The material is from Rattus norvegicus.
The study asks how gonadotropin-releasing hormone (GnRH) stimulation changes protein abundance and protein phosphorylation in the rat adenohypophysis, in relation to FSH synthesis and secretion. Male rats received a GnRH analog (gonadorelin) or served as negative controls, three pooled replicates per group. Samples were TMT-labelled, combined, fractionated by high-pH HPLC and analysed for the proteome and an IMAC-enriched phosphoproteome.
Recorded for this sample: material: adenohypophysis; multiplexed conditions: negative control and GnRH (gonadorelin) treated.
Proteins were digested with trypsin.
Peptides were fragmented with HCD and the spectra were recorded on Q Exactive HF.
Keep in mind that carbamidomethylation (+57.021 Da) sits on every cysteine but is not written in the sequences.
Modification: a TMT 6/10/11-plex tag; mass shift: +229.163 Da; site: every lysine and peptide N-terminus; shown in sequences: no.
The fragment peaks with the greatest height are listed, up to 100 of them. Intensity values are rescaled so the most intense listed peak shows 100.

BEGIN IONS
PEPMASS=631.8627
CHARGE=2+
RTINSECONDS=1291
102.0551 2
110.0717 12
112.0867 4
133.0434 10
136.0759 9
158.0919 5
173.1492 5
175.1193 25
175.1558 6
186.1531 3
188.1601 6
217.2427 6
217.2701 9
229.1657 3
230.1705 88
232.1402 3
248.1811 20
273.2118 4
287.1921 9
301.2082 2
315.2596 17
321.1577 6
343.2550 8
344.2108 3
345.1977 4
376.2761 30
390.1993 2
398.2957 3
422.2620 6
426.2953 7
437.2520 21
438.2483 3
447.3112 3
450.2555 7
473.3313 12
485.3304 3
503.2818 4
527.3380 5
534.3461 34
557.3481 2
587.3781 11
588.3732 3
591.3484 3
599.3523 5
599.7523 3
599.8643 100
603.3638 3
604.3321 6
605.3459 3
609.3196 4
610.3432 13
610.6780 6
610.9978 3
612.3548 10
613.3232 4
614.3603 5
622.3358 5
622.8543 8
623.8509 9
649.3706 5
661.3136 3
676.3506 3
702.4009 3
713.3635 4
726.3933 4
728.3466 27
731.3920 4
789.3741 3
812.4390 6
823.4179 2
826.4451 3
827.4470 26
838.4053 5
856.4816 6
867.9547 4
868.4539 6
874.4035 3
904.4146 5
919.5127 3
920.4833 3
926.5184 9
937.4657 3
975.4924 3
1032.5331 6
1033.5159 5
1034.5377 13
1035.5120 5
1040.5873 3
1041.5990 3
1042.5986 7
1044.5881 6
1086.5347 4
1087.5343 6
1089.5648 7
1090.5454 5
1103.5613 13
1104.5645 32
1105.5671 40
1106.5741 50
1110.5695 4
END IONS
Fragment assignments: 376.28 (y1) | 473.33 (y2) | 587.38 (y3) | 702.40 (y4) | 920.48 (y6) | 343.26 (b1) | 676.35 (b4) | 856.48 (y6-CH4SO) | 426.30 (b2-CH4SO) | 612.35 (b4-CH4SO) | 315.26 (a1) | 599.86 (prec-CH4SO(2+)) | 622.85 (prec-H2O(2+)) | 230.17 (cleaved tag)
Suggested sequence: IM(+15.99)ADNPK 90%
Theoretical neutral mass: 1261.7106 Da
Matched intensity: 32%
Backbone bonds with an ion: 5 of 6
Organism: Rattus norvegicus